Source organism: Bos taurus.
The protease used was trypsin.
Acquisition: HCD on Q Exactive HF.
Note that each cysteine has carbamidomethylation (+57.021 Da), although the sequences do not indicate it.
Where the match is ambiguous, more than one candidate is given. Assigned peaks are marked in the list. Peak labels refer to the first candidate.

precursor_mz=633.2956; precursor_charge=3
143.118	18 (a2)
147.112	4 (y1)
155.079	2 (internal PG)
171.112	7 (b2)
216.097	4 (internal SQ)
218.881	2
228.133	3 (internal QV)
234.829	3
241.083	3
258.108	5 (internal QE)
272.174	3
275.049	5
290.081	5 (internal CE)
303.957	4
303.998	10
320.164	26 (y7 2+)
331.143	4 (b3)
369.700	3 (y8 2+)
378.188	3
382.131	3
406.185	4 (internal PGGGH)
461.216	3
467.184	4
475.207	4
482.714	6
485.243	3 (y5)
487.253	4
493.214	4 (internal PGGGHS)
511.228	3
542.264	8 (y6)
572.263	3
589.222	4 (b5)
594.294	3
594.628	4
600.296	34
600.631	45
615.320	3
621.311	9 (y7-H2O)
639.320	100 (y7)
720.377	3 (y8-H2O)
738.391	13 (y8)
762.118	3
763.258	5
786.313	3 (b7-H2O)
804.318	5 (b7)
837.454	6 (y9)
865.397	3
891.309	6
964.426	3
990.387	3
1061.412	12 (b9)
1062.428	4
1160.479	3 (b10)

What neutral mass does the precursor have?
Taking the proton mass 1.00728 off the m/z and then multiplying by 3 gives 1896.865 Da.

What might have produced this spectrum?
AVCEESQEQVVPGGGHSK
Certainty: firm, 99%

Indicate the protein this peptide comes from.
Tachykinin-3 (TAC3, P08858), residues 21 to 38.